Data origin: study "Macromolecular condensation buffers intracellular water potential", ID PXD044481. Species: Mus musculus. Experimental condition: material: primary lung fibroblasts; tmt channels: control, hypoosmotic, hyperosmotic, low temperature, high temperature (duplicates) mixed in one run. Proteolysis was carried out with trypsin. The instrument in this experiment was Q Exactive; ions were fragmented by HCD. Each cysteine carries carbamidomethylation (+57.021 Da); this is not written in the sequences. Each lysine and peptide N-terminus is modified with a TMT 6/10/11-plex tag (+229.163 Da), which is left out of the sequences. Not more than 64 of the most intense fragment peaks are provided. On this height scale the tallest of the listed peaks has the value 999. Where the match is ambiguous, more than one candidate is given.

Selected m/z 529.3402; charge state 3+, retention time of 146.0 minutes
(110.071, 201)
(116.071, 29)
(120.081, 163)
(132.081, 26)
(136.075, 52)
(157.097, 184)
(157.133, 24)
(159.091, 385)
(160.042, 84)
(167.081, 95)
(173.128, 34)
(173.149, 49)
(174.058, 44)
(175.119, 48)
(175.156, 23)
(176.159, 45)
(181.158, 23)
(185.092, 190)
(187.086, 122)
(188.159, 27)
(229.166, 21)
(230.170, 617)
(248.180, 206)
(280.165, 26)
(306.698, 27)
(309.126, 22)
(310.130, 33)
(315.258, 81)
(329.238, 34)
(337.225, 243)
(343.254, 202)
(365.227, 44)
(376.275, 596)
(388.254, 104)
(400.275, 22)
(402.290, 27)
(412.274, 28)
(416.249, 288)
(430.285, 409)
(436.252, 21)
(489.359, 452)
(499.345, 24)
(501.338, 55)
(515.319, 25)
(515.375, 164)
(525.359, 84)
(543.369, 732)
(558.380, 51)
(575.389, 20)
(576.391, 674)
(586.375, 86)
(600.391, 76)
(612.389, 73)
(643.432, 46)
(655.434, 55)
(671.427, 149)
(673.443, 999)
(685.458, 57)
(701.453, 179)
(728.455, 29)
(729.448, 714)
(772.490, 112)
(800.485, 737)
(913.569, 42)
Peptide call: LSIWAIPSLK [confident]
Chemical formula: C71[13C]8H130N14[15N]2O17
Calculated monoisotopic mass: 1585.0009 Da
Precursor mass error: -1.3 ppm
Share of listed intensity explained: 76%
Bond coverage: 9 of 9
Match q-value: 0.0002
Organism: Mus musculus
Order not shown by the fragments: none
Matched peaks: 157.097 (internal PS-CO) | 159.091 (W immonium) | 167.081 (internal PS-H2O) | 185.092 (internal PS) | 230.170 (tag ion) | 315.258 (a1) | 337.225 (y4 2+) | 343.254 (b1) | 376.275 (y1) | 402.290 (a2) | 412.274 (b2-H2O) | 430.285 (b2) | 489.359 (y2) | 515.375 (a3) | 525.359 (b3-H2O) | 543.369 (b3) | 558.380 (y3-H2O) | 576.391 (y3) | 655.434 (y4-H2O) | 673.443 (y4) | 701.453 (a4) | 729.448 (b4) | 772.490 (a5) | 800.485 (b5) | 913.569 (b6)